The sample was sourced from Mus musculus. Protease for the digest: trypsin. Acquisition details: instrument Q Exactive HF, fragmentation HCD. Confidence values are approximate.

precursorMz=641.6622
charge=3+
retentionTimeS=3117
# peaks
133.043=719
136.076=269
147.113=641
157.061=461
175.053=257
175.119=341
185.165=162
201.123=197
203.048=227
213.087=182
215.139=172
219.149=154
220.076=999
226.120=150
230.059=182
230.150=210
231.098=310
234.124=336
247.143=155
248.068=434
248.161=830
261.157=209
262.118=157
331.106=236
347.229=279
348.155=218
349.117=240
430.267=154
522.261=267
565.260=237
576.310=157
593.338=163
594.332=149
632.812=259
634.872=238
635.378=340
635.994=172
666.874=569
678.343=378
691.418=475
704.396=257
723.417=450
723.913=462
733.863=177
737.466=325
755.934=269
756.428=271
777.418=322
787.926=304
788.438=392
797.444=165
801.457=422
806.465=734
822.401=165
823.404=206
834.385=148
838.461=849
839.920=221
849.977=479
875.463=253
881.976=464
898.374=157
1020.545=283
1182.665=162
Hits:
#1 C(cam)STELFVREPPIM(ox)VTK (99%)
Elemental formula: C84H139N21O26S2
Precursor error: +0.3 ppm
Share of listed intensity explained: 62%
Cleavages seen: 11 of 15
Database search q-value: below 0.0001
From protein: Myosin-binding protein C, slow-type (Mybpc1, A0A571BEN1)
Position in protein: 318-333
Organism: Mus musculus
What each peak is:
133.043,a1
147.113,y1
201.123,int VT
213.087,int TE-H2O
219.149,int FV-CO
220.076,a2
230.059,b2-H2O
230.150,y2-H2O
231.098,int TE
247.143,int FV
248.068,b2
248.161,y2
331.106,b3-H2O
347.229,y3
349.117,b3
430.267,y4-CH4SO
593.338,y10++
634.872,y11-CH4SO++
635.378,y11-CH4SO++ iso1
635.994,precursor-NH3+++
666.874,y11++
691.418,y12-CH4SO++
704.396,y6
723.417,y12++
723.913,y12++ iso1
755.934,y13-CH4SO++
787.926,y13++
801.457,y7
806.465,y14-CH4SO++
838.461,y14++
849.977,y15-CH4SO++
881.976,y15++